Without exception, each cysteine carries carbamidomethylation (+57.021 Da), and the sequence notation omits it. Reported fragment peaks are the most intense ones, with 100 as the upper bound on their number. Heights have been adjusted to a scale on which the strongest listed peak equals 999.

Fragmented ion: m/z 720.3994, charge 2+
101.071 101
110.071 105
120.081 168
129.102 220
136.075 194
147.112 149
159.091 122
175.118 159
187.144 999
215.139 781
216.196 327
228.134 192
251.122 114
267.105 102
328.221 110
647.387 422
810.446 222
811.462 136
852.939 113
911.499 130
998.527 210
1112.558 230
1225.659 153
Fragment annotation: 175.118 [y1 +R], 647.387 [y5], 810.446 [y6 +Y], 911.499 [y7 +T], 998.527 [y8 +S], 1112.558 [y9 +N], 1225.659 [y10 +L], 215.139 [b2 +TL], 328.221 [b3 +L], 187.144 [a2], 228.134 [internal LN], 136.075 [Y immonium]
Putative peptide: TLLNSTYPVYLR, very high, 99%
PTMs: none
Calculated monoisotopic mass: 1438.7820 Da
Precursor error: +1.5 ppm
Explained intensity: 70%
From protein: Leucine--tRNA ligase (H312_02407, A0A059EZ57)
Residues: 357-368
Taxon: Anncaliia algerae
Measured neutral mass: 1438.784 Da

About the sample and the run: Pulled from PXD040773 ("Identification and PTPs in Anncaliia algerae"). Species: Anncaliia algerae. The peptides come from proteins digested with trypsin. Acquired on Q Exactive HF with HCD.